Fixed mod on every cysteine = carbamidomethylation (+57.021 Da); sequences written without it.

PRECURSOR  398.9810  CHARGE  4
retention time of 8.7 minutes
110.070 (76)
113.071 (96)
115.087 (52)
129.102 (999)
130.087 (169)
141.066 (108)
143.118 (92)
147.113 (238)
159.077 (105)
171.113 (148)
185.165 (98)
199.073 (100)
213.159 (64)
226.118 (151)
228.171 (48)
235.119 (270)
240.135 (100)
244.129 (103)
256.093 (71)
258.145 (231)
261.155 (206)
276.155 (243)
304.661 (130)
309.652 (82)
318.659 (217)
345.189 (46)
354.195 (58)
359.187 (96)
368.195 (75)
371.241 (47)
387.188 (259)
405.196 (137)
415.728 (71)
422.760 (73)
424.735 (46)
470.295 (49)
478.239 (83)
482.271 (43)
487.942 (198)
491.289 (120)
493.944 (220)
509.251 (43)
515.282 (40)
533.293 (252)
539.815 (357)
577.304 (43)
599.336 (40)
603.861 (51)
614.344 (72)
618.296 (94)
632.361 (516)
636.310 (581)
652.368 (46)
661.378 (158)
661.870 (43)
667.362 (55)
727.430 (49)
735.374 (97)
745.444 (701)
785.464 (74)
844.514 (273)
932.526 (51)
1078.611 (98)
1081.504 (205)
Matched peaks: 147.113 y1 +K | 276.155 y2 +E | 405.196 y3 +E | 533.293 y4 +K | 632.361 y5 +V | 745.444 y6 +L | 844.514 y7 +V | 422.760 y7^2 | 491.289 y8^2 +H | 539.815 y9^2 +P | 603.861 y10^2 +K | 661.378 y11^2 +D | 493.944 y13^3 +GT | 171.113 b2 +LG | 387.188 b4 +TD | 515.282 b5 +K | 258.145 b5^2 | 424.735 b8^2 +PHV | 129.102 y1-H2O | 130.087 y1-NH3 | 727.430 y6-H2O | 652.368 y11-H2O^2 | 415.728 b8-H2O^2 | 143.118 a2 | 141.066 internal GT-H2O | 159.077 internal GT | 185.165 internal VL-CO | 213.159 internal VL | 228.171 internal VK | 235.119 internal PH | 244.129 internal DK | 470.295 internal LVKE | 478.239 internal DKPH | 110.070 immonium H
Candidate: LGTDKPHVLVKEEK [secure, 99%]
Chemical formula: C71H121N19O22; Theoretical neutral mass: 1591.8934 Da; Share of listed intensity explained: 67%; Bonds covered: 13 of 13; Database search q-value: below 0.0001; Source protein: BAH domain-containing protein (SMACR_08051, A0A8S8ZLG4); Organism: Sordaria macrospora; Measured neutral mass: 1591.895 Da; Order not fixed by the main ion series: none

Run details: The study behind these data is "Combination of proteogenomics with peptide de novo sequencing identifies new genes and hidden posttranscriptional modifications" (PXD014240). Taxon: Sordaria macrospora. Sample details: strain: R19027 (wild type); genotype: wild type; genome: PRJNA391581; material: mycelium; time: 7 days; medium: BMM liquid medium; method: trypsin digestion, pH 8. Proteolysis: trypsin.